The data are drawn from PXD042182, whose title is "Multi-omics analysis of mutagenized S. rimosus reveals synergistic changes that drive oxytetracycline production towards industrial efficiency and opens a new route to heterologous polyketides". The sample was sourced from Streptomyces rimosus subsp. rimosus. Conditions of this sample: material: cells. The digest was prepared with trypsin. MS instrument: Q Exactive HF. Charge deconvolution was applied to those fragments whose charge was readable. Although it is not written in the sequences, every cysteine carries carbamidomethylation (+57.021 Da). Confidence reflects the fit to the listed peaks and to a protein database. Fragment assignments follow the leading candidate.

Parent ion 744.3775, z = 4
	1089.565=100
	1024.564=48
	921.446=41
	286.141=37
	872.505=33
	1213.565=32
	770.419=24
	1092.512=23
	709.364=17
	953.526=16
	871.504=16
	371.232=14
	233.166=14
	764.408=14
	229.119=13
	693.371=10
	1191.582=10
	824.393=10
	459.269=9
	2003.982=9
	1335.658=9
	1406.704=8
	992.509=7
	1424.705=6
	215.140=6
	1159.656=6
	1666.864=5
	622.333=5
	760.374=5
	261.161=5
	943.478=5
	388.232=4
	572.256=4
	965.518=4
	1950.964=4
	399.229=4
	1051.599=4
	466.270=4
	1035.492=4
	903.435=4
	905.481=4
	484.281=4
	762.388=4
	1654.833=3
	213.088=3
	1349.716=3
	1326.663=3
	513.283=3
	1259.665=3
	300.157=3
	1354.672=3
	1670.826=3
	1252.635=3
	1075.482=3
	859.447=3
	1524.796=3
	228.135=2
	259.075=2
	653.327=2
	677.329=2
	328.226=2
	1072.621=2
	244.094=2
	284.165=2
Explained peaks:
b9 1024.564
y9 921.446
y11 1092.512
y7 709.364
b8 953.526
int. TAVV 371.232
a2 233.166
int. PRPVQD 693.371
y12 1191.582
y8 824.393
y5 459.269
y20-H2O 2003.982
b15-H2O 1666.864
y6 622.333
b2 261.161
y4 388.232
y19 1950.964
y10 1035.492
y9-H2O 903.435
b12 1349.716
y11-NH3 1075.482
Best candidate: LFPRPVQDAPPMYTAVVGNPDSYAAAAR
How sure: probable, 90%
Next best: none
Modifications: none | Formula: C134H204N36O39S | Backbone bonds with an ion: 13 of 27 | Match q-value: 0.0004 | Protein: Linear gramicidin synthase subunit B (lgrB1, A0ABY3YSQ8) | Protein positions: 741-768 | Organism: Streptomyces rimosus | Neutral mass: 2973.481 Da | Order not fixed by the main ion series: L1-F2, P3-D8, P10-M12, Y13-V16, A25-R28